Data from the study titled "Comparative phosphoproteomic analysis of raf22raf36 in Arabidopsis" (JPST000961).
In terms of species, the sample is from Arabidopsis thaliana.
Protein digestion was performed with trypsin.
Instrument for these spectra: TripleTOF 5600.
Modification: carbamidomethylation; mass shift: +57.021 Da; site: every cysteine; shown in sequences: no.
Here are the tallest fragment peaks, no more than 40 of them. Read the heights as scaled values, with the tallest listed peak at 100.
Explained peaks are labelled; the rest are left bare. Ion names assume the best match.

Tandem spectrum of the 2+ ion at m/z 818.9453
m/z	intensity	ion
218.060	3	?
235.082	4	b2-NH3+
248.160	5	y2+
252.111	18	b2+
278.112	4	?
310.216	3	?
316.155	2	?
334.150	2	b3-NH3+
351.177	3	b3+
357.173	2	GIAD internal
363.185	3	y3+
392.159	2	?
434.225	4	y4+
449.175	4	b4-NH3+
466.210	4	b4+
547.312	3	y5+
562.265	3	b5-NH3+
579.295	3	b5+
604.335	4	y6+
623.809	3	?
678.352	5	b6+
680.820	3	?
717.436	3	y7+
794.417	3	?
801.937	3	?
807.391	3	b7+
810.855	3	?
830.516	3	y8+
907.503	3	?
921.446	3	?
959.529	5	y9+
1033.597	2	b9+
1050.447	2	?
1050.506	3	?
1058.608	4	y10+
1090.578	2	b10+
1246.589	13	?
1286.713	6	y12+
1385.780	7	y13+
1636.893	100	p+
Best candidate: NHVDLVELLGIADTK, high
Formula: C72H121N19O24
Calculated monoisotopic mass: 1635.8832 Da
Error: -4.4 ppm
Matched intensity: 80%
Cleavages seen: 12 of 14
Measured neutral mass: 1635.876 Da